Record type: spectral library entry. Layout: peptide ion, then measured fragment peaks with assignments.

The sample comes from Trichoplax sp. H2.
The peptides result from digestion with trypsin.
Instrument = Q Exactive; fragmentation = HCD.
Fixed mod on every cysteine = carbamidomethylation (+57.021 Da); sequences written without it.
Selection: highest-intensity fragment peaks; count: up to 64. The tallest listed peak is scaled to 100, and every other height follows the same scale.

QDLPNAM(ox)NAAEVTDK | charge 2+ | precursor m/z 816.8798
125.410 = 10
129.102 = 14 (y1-H2O)
147.112 = 25 (y1)
212.103 = 18 (internal-PN)
226.082 = 18 (b2-H2O)
244.093 = 100 (b2)
262.138 = 17 (y2)
283.140 = 15 (internal-PNA)
292.130 = 17
357.176 = 89 (b3)
363.186 = 31 (y3)
606.794 = 13 (y12-CH4SO++)
638.792 = 56 (y12++)
639.296 = 76 (y12++ 13C)
639.788 = 21
662.331 = 19 (y6)
695.333 = 24 (y13++)
696.710 = 15
734.579 = 13
847.407 = 21 (y8)
1276.595 = 23
1277.569 = 55
ID confidence: 99%

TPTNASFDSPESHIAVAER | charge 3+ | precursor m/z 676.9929
147.113 = 20
171.113 = 59 (a2)
173.129 = 6
175.119 = 54 (y1)
181.097 = 15 (b2-H2O)
197.104 = 6 (internal-SH-CO)
199.108 = 43 (b2)
200.139 = 6
207.113 = 7 (internal-SF-CO)
216.098 = 33 (internal-TN)
217.082 = 18 (internal-ES)
225.098 = 43 (internal-SH)
227.101 = 8 (internal-PE)
235.108 = 6 (internal-SF)
251.149 = 6 (internal-HI)
269.124 = 8
272.172 = 8
287.134 = 13 (y2-NH3)
300.155 = 8 (b3)
304.161 = 7 (y2)
305.090 = 6
313.151 = 6 (internal-PTN)
338.182 = 6 (internal-SHI)
363.682 = 22
375.198 = 34 (y3)
396.188 = 8 (b4-H2O)
398.226 = 22 (y7++)
414.199 = 17 (b4)
441.746 = 23 (y8++)
467.224 = 7 (b5-H2O)
474.267 = 27 (y4)
485.235 = 14 (b5)
545.305 = 100 (y5)
554.793 = 56 (y10++)
598.306 = 74 (y11++)
613.364 = 6
629.308 = 13
637.637 = 8
643.310 = 16 (y18+++)
656.320 = 8
658.387 = 51 (y6)
668.307 = 26
670.987 = 7 (prec-H2O+++)
671.321 = 17 (prec-NH3+++)
726.362 = 7
729.354 = 21 (y13++)
772.869 = 33 (y14++)
780.317 = 7
795.445 = 17 (y7)
808.386 = 20 (y15++)
834.368 = 17 (b8)
865.414 = 18 (y16++)
882.473 = 24 (y8)
883.489 = 7
915.929 = 18 (y17++)
921.406 = 8 (b9)
1011.522 = 8 (y9)
1016.443 = 7
1108.582 = 37 (y10)
1109.562 = 14
1129.536 = 17
1195.603 = 15 (y11)
1216.562 = 16
1310.628 = 6 (y12)
ID confidence: 99%

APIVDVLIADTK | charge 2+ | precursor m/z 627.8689
87.100 = 2
96.758 = 10
102.055 = 16
120.081 = 5
129.102 = 19 (y1-H2O)
130.050 = 5
130.086 = 12 (y1-NH3)
133.043 = 5
136.076 = 6
141.102 = 70 (a2)
147.113 = 27 (y1)
169.097 = 100 (b2)
175.071 = 10
183.149 = 52 (internal-PI-CO)
185.056 = 9
185.164 = 13 (internal-IV-CO)
199.071 = 6 (internal-DT-H2O)
199.180 = 7 (internal-LI-CO)
203.066 = 5
211.144 = 40 (internal-PI)
213.160 = 8 (internal-IV)
215.102 = 3 (internal-VD)
215.139 = 6
217.081 = 6 (internal-DT)
227.175 = 6 (internal-LI)
230.150 = 7 (y2-H2O)
248.160 = 44 (y2)
254.186 = 6 (a3)
260.196 = 10
264.170 = 5 (b3-H2O)
282.181 = 46 (b3)
310.212 = 14 (internal-PIV)
314.098 = 10
314.171 = 8 (internal-VDV)
328.187 = 13 (internal-IVD)
353.254 = 14 (a4)
363.187 = 12 (y3)
373.282 = 10
381.251 = 13 (b4)
416.213 = 3 (y4-H2O)
425.238 = 13 (internal-PIVD)
427.255 = 9 (internal-IVDV)
434.224 = 27 (y4)
441.272 = 7 (internal-DVLI)
486.364 = 10
496.277 = 8 (b5)
512.309 = 2
524.308 = 5 (internal-PIVDV)
540.340 = 7
547.308 = 17 (y5)
592.354 = 9 (y11++)
595.345 = 3 (b6)
599.448 = 2
660.392 = 21 (y6)
708.431 = 3 (b7)
759.459 = 21 (y7)
762.514 = 9
813.439 = 3
874.487 = 58 (y8)
922.536 = 3
923.539 = 8
973.366 = 2
973.555 = 66 (y9)
1086.640 = 19 (y10)
ID confidence: 99%

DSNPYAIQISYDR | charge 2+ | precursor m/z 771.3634
110.071 = 13
120.080 = 87
129.102 = 71
136.075 = 55 (imm Y)
147.112 = 22
159.077 = 12
159.091 = 14
163.017 = 13
175.071 = 18 (a2)
175.119 = 100 (y1)
177.028 = 11
186.123 = 22
203.066 = 17 (b2)
207.113 = 12
209.297 = 13
214.120 = 15
217.082 = 17
227.103 = 16
228.134 = 28
229.119 = 12
233.128 = 49
235.106 = 13
244.165 = 22
258.144 = 14
261.122 = 59
270.111 = 15
317.113 = 14 (b3)
318.093 = 21
332.158 = 28 (internal-PYA)
432.174 = 15
540.240 = 28 (y4)
613.313 = 28 (y10++)
723.272 = 49
781.383 = 65 (y6)
785.385 = 17
894.465 = 25 (y7)
949.421 = 17
965.498 = 29 (y8)
983.776 = 14
1128.560 = 21 (y9)
1225.610 = 21 (y10)
ID confidence: 99%

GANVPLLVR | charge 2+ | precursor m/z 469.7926
65.814 = 2
70.029 = 4
70.066 = 39 (imm P)
72.081 = 33 (imm V)
74.061 = 4
75.466 = 2
84.045 = 9
84.050 = 2
84.081 = 16
86.097 = 100 (imm L/I)
87.056 = 41 (imm N)
96.758 = 16
101.071 = 13 (a2)
101.106 = 2
105.625 = 2
110.071 = 11
110.078 = 2
115.086 = 2
120.081 = 39
123.420 = 2
128.107 = 3
129.066 = 14 (b2)
129.102 = 20
130.065 = 2
130.087 = 4
136.075 = 24
139.015 = 2
147.112 = 12
169.096 = 2
173.128 = 96
175.119 = 21 (y1)
180.602 = 2
183.113 = 2
183.150 = 7 (internal-PL-CO)
185.164 = 2
186.123 = 8
192.099 = 2
199.180 = 9 (internal-LL-CO)
201.123 = 19
211.143 = 3 (internal-PL)
223.108 = 3
227.174 = 2 (internal-LL)
235.107 = 3
243.108 = 23 (b3)
249.159 = 4
261.971 = 3
270.144 = 2
297.156 = 3
299.208 = 3 (y5++)
314.182 = 4 (a4)
342.174 = 2 (b4)
387.272 = 4 (y3)
447.725 = 3
488.317 = 9
590.318 = 2
597.408 = 52 (y5)
609.338 = 2
685.698 = 2
696.466 = 2
738.413 = 21
ID confidence: 98%